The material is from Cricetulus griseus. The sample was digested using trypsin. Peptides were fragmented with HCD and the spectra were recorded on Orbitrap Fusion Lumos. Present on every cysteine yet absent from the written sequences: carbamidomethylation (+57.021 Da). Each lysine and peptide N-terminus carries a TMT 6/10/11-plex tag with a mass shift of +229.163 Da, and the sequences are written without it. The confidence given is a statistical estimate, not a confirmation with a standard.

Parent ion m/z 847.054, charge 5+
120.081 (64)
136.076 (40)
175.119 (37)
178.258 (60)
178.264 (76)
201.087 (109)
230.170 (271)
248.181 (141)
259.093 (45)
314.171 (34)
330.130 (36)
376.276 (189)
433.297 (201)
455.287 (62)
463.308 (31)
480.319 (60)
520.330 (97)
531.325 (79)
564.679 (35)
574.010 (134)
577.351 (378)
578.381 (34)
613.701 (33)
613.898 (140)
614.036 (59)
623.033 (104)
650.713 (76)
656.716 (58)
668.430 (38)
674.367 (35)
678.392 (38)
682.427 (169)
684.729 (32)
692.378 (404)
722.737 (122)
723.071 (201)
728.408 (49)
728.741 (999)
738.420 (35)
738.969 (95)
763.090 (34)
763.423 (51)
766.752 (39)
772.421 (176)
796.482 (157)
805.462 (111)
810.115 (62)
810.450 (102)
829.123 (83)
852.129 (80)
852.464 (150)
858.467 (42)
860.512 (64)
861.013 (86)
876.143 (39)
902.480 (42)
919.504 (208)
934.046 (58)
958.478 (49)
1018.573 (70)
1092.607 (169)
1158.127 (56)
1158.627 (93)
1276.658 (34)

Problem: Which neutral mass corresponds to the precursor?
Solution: The m/z less the proton mass (1.00728), all multiplied by 5, is 4230.234 Da.

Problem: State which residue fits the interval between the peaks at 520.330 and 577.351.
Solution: Delta = 57.021; match: glycine (G) (residue mass 57.021).

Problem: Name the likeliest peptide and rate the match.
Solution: TIGTKPVAHIDQFTTDMLGSAELAEEVNLNGSGK, very strong, 99%

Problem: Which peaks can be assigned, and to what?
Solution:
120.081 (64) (imm. F)
136.076 (40) (unassigned)
175.119 (37) (unassigned)
178.258 (60) (unassigned)
178.264 (76) (unassigned)
201.087 (109) (internal-AE)
230.170 (271) (whole tag)
248.181 (141) (unassigned)
259.093 (45) (internal-EE)
314.171 (34) (internal-AEL)
330.130 (36) (internal-AEE)
376.276 (189) (y(1)+)
433.297 (201) (y(2)+)
455.287 (62) (b(9)+++)
463.308 (31) (unassigned)
480.319 (60) (b(5)++)
520.330 (97) (y(3)+)
531.325 (79) (b(11)+++)
564.679 (35) (unassigned)
574.010 (134) (b(12)+++)
577.351 (378) (y(4)+)
578.381 (34) (b(7)++)
613.701 (33) (unassigned)
613.898 (140) (b(8)++)
614.036 (59) (unassigned)
623.033 (104) (b(13)+++)
650.713 (76) (unassigned)
656.716 (58) (b(14)+++)
668.430 (38) (unassigned)
674.367 (35) (y(5)-NH3+)
678.392 (38) (unassigned)
682.427 (169) (b(9)++)
684.729 (32) (unassigned)
692.378 (404) (unassigned)
722.737 (122) (unassigned)
723.071 (201) (unassigned)
728.408 (49) (unassigned)
728.741 (999) (b(16)+++)
738.420 (35) (unassigned)
738.969 (95) (b(10)++)
763.090 (34) (unassigned)
763.423 (51) (unassigned)
766.752 (39) (unassigned)
772.421 (176) (b(17)+++)
796.482 (157) (b(11)++)
805.462 (111) (unassigned)
810.115 (62) (b(18)+++)
810.450 (102) (b(18)+++ M+1)
829.123 (83) (b(19)+++)
852.129 (80) (unassigned)
852.464 (150) (unassigned)
858.467 (42) (unassigned)
860.512 (64) (b(12)++)
861.013 (86) (b(12)++ M+1)
876.143 (39) (unassigned)
902.480 (42) (unassigned)
919.504 (208) (unassigned)
934.046 (58) (b(13)++)
958.478 (49) (unassigned)
1018.573 (70) (unassigned)
1092.607 (169) (b(16)++)
1158.127 (56) (b(17)++)
1158.627 (93) (b(17)++ M+1)
1276.658 (34) (unassigned)

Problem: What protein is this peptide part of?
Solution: T-complex protein 1 subunit delta (Cct4, A0A8C2MDL6), residues 339 to 372 (shared; other genes: 1).

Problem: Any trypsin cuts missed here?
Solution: None were missed.